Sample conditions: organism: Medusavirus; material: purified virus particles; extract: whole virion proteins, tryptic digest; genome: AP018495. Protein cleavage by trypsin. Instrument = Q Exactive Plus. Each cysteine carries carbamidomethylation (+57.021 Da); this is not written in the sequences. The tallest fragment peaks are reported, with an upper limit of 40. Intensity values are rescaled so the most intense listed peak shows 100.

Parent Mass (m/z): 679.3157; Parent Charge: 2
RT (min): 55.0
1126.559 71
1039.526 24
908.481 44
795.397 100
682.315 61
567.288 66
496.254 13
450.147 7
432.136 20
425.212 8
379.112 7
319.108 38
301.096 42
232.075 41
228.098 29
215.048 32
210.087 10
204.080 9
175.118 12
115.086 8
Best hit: ACSMILDAASYR
Match confidence: very strong, 99%
PTMs: only the fixed ones
Chemical formula: C56H92N16O19S2
Theoretical neutral mass: 1356.6166 Da
Explained intensity: 88%
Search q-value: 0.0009
Order not shown by the fragments: A1-C2, S10-Y11
Assigned peaks: 175.118 y1+ +R; 425.212 y3+ +SY; 496.254 y4+ +A; 567.288 y5+ +A; 682.315 y6+ +D; 795.397 y7+ +L; 908.481 y8+ +I; 1039.526 y9+ +M; 1126.559 y10+ +S; 232.075 b2+ +AC; 319.108 b3+ +S; 450.147 b4+ +M; 301.096 b3-H2O+; 432.136 b4-H2O+; 204.080 a2+; 379.112 internal CSM